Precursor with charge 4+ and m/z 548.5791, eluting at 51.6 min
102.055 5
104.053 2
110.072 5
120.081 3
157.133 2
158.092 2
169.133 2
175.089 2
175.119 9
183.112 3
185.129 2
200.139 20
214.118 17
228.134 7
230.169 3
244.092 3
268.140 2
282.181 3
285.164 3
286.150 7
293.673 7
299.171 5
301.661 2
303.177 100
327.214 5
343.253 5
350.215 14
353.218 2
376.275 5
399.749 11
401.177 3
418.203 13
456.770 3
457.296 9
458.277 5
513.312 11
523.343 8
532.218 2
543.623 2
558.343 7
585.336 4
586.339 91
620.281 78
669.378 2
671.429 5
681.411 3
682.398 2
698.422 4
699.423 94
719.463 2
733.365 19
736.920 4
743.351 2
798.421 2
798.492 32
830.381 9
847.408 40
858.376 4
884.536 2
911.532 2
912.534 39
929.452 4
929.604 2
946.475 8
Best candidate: (tmt)-DLPNEITLHPLPVFK(tmt) [90%]
Molecular formula: C98[13C]8H169N21[15N]2O26 | Calculated monoisotopic mass: 2190.2818 Da | Precursor mass error: +2.5 ppm | Intensity explained: 6% | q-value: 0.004 | Source protein: succinate dehydrogenase (DQK91_21635, A0A6P1ZE78) | Protein positions: 83-97
Peak identities: immonium E at 102.055, immonium H at 110.072, immonium F at 120.081, cleaved tag at 230.169, y1 at 376.275, b2 at 458.277, y2 at 523.343, b4 at 669.378, y4 at 719.463, b11++ at 736.920, b5 at 798.421, y6 at 929.604
Looks chimeric with: (tmt)-INELVNLAMDQR/3 at m/z 548.97, with y1 at 175.119, y2 at 303.177, y3 at 418.203, b2 at 457.296, b3 at 586.339, y5 at 620.281, b4 at 699.423, y6 at 733.365, b5 at 798.492, y7 at 847.408, b6 at 912.534, y8 at 946.475

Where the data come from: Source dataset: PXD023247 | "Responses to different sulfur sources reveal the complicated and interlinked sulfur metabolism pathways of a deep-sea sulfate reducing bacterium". Sample source (organism): Oceanidesulfovibrio marinus. The peptides result from digestion with trypsin. Which instrument and fragmentation? Q Exactive Plus and HCD.